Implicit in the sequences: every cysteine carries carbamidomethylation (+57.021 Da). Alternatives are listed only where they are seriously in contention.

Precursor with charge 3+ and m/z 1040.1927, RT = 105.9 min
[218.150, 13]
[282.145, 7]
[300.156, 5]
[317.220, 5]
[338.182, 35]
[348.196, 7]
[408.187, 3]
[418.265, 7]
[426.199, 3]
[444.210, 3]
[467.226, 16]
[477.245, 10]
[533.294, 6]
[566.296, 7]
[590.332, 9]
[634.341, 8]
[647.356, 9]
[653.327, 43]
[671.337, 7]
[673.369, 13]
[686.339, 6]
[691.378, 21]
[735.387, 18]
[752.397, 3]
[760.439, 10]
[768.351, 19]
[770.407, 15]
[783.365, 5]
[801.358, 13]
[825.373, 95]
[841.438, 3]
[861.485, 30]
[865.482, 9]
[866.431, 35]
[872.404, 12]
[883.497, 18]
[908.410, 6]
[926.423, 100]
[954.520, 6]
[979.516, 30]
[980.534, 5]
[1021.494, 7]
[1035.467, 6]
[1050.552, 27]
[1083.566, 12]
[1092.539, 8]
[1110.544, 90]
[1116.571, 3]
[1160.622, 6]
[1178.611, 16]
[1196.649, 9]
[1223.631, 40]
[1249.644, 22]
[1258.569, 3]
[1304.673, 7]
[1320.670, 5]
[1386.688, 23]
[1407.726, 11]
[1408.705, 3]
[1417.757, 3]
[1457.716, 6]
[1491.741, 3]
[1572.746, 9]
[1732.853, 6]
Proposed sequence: GIPLHELTPTTGSLEDAYLALTGDSVEYR [very high]
Chemical formula: C138H216N34O48
Monoisotopic mass: 3117.5506 Da
Error: +1.8 ppm
Cleavages seen: 18 of 28
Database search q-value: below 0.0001
Neutral mass: 3117.556 Da
Order not shown by the fragments: G1-E6, P9-T11, G12-S13, A20-L21, Y28-R29
Peak annotations:
y2: 338.182
y3: 467.226
y4: 566.296
y5: 653.327
y6: 768.351
y7: 825.373
y8: 926.423
y10: 1110.544
y11: 1223.631
y12: 1386.688
y13: 1457.716
y14: 1572.746
b6: 647.356
b7: 760.439
b8: 861.485
b11: 1160.622
b13: 1304.673
b14: 1417.757
b17: 1732.853
y8-H2O: 908.410
y9-H2O: 1021.494
y10-H2O: 1092.539
int TPT-H2O: 282.145
int TPT: 300.156
int PTTGS: 444.210
int PLHE: 477.245
int PLHEL: 590.332
int PLHELT: 691.378
Likely also present: VLAGTEQAIAELSADGGESAAQAIMTTDTVAK (3+), giving y2 218.150, y3 317.220, y4 418.265, y5 533.294, y6 634.341, y7 735.387, b8 770.407, y8 866.431, b10 954.520, y9 979.516, y10 1050.552, b11 1083.566, y11 1178.611, b12 1196.649, y12 1249.644

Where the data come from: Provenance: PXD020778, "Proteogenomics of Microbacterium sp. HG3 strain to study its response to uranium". The sample analysed here came from Microbacterium sp. Sample details: strain: HG3. Digestion was done with trypsin. For these measurements the instrument was Q Exactive HF.